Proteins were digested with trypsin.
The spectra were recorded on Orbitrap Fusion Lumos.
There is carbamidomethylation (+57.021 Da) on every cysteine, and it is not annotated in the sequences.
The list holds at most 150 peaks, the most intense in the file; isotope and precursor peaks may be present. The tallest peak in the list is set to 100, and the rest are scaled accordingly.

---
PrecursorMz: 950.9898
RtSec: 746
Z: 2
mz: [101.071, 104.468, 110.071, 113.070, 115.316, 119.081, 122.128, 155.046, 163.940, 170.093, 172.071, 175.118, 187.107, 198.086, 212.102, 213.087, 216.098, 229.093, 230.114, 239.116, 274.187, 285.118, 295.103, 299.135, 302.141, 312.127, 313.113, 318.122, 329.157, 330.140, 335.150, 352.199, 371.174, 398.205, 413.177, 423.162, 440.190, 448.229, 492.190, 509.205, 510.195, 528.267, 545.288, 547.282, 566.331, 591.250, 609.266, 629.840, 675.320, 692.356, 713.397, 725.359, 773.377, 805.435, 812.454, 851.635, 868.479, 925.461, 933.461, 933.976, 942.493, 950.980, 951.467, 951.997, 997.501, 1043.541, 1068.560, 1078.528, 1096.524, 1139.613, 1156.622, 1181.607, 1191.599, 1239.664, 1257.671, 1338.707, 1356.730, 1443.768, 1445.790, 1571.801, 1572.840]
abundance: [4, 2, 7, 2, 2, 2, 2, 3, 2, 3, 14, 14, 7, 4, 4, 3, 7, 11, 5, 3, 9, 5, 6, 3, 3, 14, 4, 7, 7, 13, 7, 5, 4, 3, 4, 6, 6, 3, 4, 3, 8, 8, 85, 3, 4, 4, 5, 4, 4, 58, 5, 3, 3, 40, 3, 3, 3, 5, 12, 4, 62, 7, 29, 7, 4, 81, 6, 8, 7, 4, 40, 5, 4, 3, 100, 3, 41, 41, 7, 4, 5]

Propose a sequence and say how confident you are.
1) NGGTQSVTLTHLFPLCR - secure

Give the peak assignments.
mz,ion
175.118,y1+
335.150,y2+
448.229,y3+
545.288,y4+
692.356,y5+
805.435,y6+
942.493,y7+
1043.541,y8+
1156.622,y9+
1257.671,y10+
1356.730,y11+
1443.768,y12+
1571.801,y13+
172.071,b2+
229.093,b3+
330.140,b4+
1096.524,b11+
318.122,y2-NH3+
528.267,y4-NH3+
675.320,y5-NH3+
925.461,y7-NH3+
1139.613,y9-NH3+
1239.664,y10-H2O+
1338.707,y11-H2O+
713.397,y12-H2O++
155.046,b2-NH3+
312.127,b4-H2O+
313.113,b4-NH3+
440.190,b5-H2O+
1078.528,b11-H2O+
1191.599,b12-H2O+
950.980,precursor++
187.107,int(SV)
198.086,int(QS-H2O)
212.102,int(TQ-H2O)
216.098,int(QS)
230.114,int(TQ)
352.199,int(LTH)
371.174,int(PLC)
101.071,immonium Q
110.071,immonium H

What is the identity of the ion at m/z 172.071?
mz=172.071; ion=b2+; description=the first 2 residues (NG), charge 1+

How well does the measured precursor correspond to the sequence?
We calculate m/z 950.9885, so the error is +1.3 ppm.

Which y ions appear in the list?
y1, y2, y3, y4, y5, y6, y7, y8, y9, y10, y11, y12 and y13.

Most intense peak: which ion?
The signal at m/z 1257.671 is annotated y10+: the last 10 residues (TLTHLFPLCR), charge 1+.